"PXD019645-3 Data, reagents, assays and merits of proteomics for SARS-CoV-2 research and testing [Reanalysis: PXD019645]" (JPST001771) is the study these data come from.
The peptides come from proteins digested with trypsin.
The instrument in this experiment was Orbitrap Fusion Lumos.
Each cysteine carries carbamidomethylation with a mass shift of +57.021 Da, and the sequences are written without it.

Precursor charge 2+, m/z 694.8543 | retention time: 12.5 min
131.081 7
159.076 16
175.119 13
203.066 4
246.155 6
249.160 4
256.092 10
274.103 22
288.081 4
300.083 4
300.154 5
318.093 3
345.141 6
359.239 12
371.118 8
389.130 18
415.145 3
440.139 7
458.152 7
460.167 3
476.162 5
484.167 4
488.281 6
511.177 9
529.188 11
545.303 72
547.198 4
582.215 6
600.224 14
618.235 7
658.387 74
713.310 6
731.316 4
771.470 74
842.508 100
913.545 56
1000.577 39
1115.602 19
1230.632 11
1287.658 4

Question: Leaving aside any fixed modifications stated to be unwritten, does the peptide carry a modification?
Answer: No modification to report.

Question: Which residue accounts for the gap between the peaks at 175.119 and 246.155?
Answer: Delta = 71.036; match: alanine (A) (residue mass 71.037).

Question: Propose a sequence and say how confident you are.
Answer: TGDDSAALLGELAR [very strong]

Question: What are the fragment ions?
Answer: 175.12: y1 +R, 246.16: y2 +A, 359.24: y3 +L, 488.28: y4 +E, 545.30: y5 +G, 658.39: y6 +L, 771.47: y7 +L, 842.51: y8 +A, 913.55: y9 +A, 1000.58: y10 +S, 1115.60: y11 +D, 1230.63: y12 +D, 1287.66: y13 +G, 159.08: b2 +TG, 274.10: b3 +D, 389.13: b4 +D, 476.16: b5 +S, 547.20: b6 +A, 618.24: b7 +A, 731.32: b8 +L, 256.09: b3-H2O, 371.12: b4-H2O, 458.15: b5-H2O, 529.19: b6-H2O, 600.22: b7-H2O, 713.31: b8-H2O, 131.08: a2, 203.07: int DS, 288.08: int GDD, 300.08: int DDS-H2O, 300.15: int LGE, 318.09: int DDS, 345.14: int DSAA

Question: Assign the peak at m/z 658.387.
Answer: m/z 658.387 is y6: the last 6 residues (LGELAR), charge 1+.